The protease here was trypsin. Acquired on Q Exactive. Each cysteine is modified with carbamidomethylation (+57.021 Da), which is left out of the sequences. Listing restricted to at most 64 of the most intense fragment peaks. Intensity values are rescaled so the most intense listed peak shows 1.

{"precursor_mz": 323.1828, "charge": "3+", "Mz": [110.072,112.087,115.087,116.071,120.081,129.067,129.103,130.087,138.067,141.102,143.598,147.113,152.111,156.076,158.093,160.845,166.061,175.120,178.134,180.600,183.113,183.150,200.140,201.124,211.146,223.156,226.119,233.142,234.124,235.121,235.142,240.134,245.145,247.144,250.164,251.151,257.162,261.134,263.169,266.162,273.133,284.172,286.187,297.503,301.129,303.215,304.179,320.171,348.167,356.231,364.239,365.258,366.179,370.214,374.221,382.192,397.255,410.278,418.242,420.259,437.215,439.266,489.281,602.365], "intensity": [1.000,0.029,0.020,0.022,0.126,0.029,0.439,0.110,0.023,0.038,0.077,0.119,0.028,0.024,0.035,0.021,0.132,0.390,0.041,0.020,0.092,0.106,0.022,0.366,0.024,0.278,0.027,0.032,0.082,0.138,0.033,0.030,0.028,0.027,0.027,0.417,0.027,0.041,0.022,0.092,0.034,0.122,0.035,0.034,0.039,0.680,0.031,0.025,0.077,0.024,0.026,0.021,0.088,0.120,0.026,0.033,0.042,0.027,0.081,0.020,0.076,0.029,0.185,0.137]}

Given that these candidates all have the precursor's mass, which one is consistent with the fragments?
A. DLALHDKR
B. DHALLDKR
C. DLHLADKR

Option C.

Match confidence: high
Assignments:
110.072	imm(H)
112.087	imm(R-NH3)
143.598	y2-NH3++
152.111	y2++
158.093	y1-NH3
175.120	y1
201.124	a2
223.156	internal-LH-CO
240.134	b4++
245.145	y4++
247.144	y6+++
251.151	internal-LH
286.187	y2-NH3
303.215	y2
348.167	b3-H2O
364.239	internal-LHL
366.179	b3
370.214	y6++
418.242	y3
437.215	internal-HLAD
489.281	y4
602.365	y5